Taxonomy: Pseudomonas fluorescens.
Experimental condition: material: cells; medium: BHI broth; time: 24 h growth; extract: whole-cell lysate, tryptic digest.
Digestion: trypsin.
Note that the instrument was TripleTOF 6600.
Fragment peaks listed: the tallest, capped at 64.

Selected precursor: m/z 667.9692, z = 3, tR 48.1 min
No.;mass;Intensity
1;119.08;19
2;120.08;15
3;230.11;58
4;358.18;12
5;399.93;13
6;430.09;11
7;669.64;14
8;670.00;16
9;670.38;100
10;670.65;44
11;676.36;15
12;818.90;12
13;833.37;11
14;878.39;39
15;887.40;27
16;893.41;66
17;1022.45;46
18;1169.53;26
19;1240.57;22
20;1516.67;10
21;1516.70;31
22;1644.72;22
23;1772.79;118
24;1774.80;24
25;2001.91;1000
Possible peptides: {"TQQQFEAFEGC[+57.0215]SNKAEK": "99%"}
Mods: carbamidomethylation on C11 | Formula: C84H128N24O31S | Matched intensity: 26% | Backbone bonds with an ion: 8 of 16 | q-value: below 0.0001 | Neutral mass: 2000.886 Da
Peak labels: 120.08 (immonium F) | 230.11 (b2) | 358.18 (b3) | 676.36 (y6) | 833.37 (b7) | 878.39 (y15-NH3(2+)) | 893.41 (y8) | 1022.45 (y9) | 1169.53 (y10) | 1240.57 (y11) | 1516.67 (y13) | 1644.72 (y14) | 1772.79 (y15)